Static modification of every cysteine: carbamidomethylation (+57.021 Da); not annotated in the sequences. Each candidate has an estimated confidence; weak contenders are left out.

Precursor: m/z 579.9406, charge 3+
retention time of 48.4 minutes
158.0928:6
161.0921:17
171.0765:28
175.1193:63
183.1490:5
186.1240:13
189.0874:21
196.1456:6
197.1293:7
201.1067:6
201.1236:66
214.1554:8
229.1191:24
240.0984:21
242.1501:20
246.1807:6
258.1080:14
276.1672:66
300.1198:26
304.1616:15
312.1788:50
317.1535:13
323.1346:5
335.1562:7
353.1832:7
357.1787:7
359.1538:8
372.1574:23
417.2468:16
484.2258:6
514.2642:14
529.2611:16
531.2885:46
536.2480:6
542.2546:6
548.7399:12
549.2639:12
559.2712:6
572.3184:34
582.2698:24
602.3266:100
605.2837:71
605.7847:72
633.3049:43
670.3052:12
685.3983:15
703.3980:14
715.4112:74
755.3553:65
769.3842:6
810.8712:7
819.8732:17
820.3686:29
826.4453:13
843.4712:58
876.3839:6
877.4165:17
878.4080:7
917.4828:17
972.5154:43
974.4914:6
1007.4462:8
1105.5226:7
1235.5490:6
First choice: VEGKDPLTGGEPMETR and a sodium ion in place of a proton (+21.982 Da), position not fixed by the fragments 40% or another sequence or form 60%
Precursor neutral mass: 1736.800 Da
Peak labels: 158.0928 y1-NH3, 175.1193 y1, 201.1236 a2, 229.1191 b2, 276.1672 y2, 317.1535 y5++, 529.2611 b5, 536.2480 y4, 605.2837 y11++, 605.7847 y11++ isotope, 633.3049 y5, 755.3553 y14++, 810.8712 y15-H2O++, 819.8732 y15++, 820.3686 y15++ isotope, 1105.5226 b11

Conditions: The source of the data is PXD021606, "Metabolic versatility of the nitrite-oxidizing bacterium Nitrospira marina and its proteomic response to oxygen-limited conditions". Sample: Nitrospira marina Nb-295. Experimental condition: strain: Nb-295; material: cells. The digestion used trypsin. Acquired on Q Exactive.